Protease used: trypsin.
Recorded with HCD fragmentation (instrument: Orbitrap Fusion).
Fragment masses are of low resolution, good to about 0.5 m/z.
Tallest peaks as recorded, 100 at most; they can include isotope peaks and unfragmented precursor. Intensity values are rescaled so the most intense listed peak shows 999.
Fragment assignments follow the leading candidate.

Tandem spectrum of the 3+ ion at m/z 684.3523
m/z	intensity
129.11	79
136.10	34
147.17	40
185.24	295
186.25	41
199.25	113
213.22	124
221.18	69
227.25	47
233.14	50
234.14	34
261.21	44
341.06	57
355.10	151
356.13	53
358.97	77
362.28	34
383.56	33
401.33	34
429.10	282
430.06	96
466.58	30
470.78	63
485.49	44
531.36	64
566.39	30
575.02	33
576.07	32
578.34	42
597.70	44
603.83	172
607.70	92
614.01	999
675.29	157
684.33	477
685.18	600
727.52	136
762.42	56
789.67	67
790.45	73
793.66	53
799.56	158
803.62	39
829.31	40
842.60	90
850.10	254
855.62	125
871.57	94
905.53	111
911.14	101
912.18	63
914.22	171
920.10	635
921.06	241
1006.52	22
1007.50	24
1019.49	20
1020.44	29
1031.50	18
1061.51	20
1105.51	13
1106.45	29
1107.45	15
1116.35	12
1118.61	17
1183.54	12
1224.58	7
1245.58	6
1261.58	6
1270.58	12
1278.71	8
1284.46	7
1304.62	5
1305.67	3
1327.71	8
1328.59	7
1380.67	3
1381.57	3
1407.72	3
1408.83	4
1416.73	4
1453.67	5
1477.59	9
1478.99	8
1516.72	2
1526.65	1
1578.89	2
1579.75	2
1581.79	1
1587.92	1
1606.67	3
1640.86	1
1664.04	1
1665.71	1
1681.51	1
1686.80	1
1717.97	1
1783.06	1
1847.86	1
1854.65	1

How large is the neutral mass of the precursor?
2050.035 Da, found by subtracting 1.00728 from the m/z and multiplying the difference by 3.

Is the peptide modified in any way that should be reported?
None.

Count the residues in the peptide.
The peptide has 18 residues.

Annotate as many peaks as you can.
- y(1) +K, 147.17
- y(3) +KS, 362.28
- y(5) +TD, 578.34
- y(9), 1020.44
- y(9)^3, 341.06
- y(12) +HSY, 1407.72
- y(15)^2 +YGN, 871.57
- y(16)^2 +P, 920.10
- y(16)^3, 614.01
- b(2) +LV, 213.22
- b(9), 1031.50
- y(1)-H2O, 129.11
- y(16)-H2O^2, 911.14
- y(16)-H2O^3, 607.70
- a(2), 185.24
- imm Y, 136.10

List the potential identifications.
LVPYGNHSYLESLTDKSK
Chance of being right: 99%

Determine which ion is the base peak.
m/z 614.01 is y(16)^3: the last 16 residues (PYGNHSYLESLTDKSK), charge 3+.

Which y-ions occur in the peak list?
y1, y3, y5, y9, y12, y15 and y16.

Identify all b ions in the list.
b2 and b9.